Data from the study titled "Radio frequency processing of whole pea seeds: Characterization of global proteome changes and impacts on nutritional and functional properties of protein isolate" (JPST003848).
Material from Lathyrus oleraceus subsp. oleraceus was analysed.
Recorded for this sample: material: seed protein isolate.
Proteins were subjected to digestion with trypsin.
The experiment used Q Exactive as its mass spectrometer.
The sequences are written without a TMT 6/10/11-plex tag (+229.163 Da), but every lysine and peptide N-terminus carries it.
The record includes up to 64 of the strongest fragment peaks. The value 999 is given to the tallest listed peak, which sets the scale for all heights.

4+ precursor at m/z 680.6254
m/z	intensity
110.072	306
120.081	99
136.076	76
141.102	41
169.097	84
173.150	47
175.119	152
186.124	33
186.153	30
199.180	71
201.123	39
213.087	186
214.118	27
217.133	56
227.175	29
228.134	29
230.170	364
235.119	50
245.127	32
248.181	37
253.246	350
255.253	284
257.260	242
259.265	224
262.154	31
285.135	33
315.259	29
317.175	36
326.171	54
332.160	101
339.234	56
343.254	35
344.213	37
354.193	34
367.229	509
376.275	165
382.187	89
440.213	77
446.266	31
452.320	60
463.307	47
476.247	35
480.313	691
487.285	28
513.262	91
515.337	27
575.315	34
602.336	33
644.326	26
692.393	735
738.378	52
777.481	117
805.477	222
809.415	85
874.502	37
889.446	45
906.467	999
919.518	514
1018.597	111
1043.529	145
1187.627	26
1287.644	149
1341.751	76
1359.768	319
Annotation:
y1: 175.119
y4: 476.247
y5: 575.315
y6: 738.378
y7: 809.415
y8: 906.467
y9: 1043.529
y11: 1287.644
y11++: 644.326
b1: 367.229
b2: 480.313
b4: 692.393
b5: 805.477
b6: 919.518
b7: 1018.597
y8-NH3: 889.446
y9-H2O++: 513.262
a1: 339.234
a2: 452.320
a5: 777.481
internal-PA-CO: 141.102
internal-PA: 169.097
internal-NV-CO: 186.124
internal-LI-CO: 199.180
internal-IS: 201.123
internal-PD: 213.087
internal-NV: 214.118
internal-PF-CO: 217.133
internal-LI: 227.175
internal-LN: 228.134
internal-HP: 235.119
internal-PF: 245.127
internal-FH: 285.135
internal-IPD: 326.171
internal-PAY: 332.160
internal-PFH: 382.187
internal-PDLN: 440.213
imm. H: 110.072
imm. F: 120.081
imm. Y: 136.076
whole tag: 230.170
Top hit: HIPDLNVLISTPFHPAYVTAER
Reliability: almost certain
Calculated mass: 2718.4696 Da; Error: +1.1 ppm; Share of listed intensity explained: 75%; Cleavages seen: 14 of 21; Protein's organism: Pisum sativum; Order not shown by the fragments: P3-D4, L8-T11, P12-F13, T19-E21